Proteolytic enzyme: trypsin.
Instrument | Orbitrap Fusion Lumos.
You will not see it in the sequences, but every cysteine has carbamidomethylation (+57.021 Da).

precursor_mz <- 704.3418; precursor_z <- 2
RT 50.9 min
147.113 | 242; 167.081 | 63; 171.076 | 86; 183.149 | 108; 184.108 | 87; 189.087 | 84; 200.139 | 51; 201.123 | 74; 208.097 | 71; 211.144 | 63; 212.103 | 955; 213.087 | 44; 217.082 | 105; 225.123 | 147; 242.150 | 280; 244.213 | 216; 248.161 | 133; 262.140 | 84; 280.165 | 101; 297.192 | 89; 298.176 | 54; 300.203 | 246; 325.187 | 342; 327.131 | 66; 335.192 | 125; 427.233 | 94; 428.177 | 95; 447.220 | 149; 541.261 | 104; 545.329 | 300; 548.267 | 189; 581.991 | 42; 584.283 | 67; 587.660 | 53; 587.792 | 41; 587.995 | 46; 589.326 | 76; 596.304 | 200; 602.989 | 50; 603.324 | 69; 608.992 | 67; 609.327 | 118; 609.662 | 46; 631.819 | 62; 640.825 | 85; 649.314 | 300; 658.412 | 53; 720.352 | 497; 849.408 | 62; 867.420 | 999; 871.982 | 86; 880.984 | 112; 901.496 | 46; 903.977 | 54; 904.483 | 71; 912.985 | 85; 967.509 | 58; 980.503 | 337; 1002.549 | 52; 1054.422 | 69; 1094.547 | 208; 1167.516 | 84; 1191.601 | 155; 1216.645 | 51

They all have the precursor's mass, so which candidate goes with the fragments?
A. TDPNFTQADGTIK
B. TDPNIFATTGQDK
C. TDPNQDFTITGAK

B.

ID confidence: secure, 99%
Annotated peaks: 147.113 [y1 +K] | 262.140 [y2 +D] | 447.220 [y4 +GQ] | 548.267 [y5 +T] | 649.314 [y6 +T] | 720.352 [y7 +A] | 867.420 [y8 +F] | 980.503 [y9 +I] | 1094.547 [y10 +N] | 1191.601 [y11 +P] | 596.304 [y11++] | 217.082 [b2 +TD] | 428.177 [b4 +PN] | 541.261 [b5 +I] | 849.408 [y8-H2O] | 587.792 [y11-NH3++] | 189.087 [a2] | 184.108 [int(PN-CO)] | 212.103 [int(PN)] | 213.087 [int(DP)] | 325.187 [int(PNI)] | 327.131 [int(DPN)]